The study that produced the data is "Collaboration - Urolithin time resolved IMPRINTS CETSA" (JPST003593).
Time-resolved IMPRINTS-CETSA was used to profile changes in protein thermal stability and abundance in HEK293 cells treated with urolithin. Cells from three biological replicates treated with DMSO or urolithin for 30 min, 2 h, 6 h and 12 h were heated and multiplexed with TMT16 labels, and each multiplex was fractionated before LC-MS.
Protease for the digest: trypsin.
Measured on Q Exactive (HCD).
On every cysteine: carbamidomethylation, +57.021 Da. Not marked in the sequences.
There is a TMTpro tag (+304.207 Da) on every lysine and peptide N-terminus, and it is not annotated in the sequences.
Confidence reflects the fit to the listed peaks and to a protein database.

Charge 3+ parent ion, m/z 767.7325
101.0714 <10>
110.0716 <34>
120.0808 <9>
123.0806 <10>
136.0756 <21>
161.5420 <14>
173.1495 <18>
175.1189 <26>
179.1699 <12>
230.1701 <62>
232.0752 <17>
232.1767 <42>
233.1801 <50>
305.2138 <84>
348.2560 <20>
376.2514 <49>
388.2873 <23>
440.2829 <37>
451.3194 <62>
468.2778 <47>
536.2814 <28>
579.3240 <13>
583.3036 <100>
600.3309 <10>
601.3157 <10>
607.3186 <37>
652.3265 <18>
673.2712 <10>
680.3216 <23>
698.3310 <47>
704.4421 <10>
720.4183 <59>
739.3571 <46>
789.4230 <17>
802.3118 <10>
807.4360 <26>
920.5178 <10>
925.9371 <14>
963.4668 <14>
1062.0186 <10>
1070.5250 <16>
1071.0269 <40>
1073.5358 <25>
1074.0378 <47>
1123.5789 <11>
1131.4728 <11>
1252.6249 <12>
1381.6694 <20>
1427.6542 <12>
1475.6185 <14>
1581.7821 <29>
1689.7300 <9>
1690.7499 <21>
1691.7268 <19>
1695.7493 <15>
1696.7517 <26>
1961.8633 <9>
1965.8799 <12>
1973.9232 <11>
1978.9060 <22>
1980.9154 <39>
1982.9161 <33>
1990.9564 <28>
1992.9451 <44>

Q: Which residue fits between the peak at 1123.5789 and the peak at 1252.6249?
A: The two peaks differ by 129.0460; this matches glutamate (E), residue mass 129.0426.

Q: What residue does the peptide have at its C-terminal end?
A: It is lysine (K).

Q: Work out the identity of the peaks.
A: 451.32: y1 | 720.42: y4 | 1123.58: y7 | 1252.62: y8 | 1381.67: y9 | 963.47: y14++ | 376.25: b1 | 536.28: b2 | 607.32: b3 | 807.44: b5 | 920.52: b6 | 925.94: b14++ | 789.42: b5-H2O | 348.26: a1 | 579.32: a3 | 305.21: intact tag

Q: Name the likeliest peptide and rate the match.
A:
1. ACALSIEESCRPGDK (high, 99%)

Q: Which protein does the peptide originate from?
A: Succinate dehydrogenase [ubiquinone] flavoprotein subunit, mitochondrial (SDHA, P31040), residues 466 to 480.

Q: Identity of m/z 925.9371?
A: mz=925.9371; ion=b14++; description=the first 14 residues (ACALSIEESCRPGD), charge 2+